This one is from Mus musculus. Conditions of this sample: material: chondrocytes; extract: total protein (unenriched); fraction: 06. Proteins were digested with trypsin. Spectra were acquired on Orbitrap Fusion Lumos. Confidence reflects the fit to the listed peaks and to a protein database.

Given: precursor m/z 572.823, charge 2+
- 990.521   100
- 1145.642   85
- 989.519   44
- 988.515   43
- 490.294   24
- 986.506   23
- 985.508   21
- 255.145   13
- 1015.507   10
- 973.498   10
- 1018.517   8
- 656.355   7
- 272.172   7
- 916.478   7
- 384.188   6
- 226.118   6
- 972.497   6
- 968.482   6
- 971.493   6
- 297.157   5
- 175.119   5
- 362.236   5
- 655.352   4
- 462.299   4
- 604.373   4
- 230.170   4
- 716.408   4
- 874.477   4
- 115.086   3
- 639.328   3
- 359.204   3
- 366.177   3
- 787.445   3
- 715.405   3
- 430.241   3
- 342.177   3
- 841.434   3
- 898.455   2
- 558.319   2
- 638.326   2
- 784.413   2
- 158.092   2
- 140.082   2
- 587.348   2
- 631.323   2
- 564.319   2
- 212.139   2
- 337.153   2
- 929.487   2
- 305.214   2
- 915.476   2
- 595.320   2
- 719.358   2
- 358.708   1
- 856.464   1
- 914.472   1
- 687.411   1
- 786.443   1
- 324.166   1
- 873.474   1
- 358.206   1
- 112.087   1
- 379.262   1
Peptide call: [+304.2071]-GQPQASPR
Match probability: 0.99
Also possible: none in contention
Modifications: a TMTpro tag on the N-terminus
Theoretical neutral mass: 1143.6321 Da
Bonds covered: 7 of 7
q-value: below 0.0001
Protein match: Growth factor receptor-bound protein 10 (Grb10, Q60760)
Location: 45-52
Precursor neutral mass: 1143.631 Da
Ions assigned: 490.294 -> b_2, 255.145 -> y_2-17, 272.172 -> y_2, 175.119 -> y_1, 362.236 -> b_1, 655.352 -> y_6, 462.299 -> a_2, 359.204 -> y_3, 715.405 -> b_4, 430.241 -> y_4, 342.177 -> y_3-17, 638.326 -> y_6-17, 158.092 -> y_1-17, 587.348 -> b_3, 305.214 -> whole tag, 687.411 -> a_4, 786.443 -> b_5, 873.474 -> b_6, 112.087 -> imm(R-17)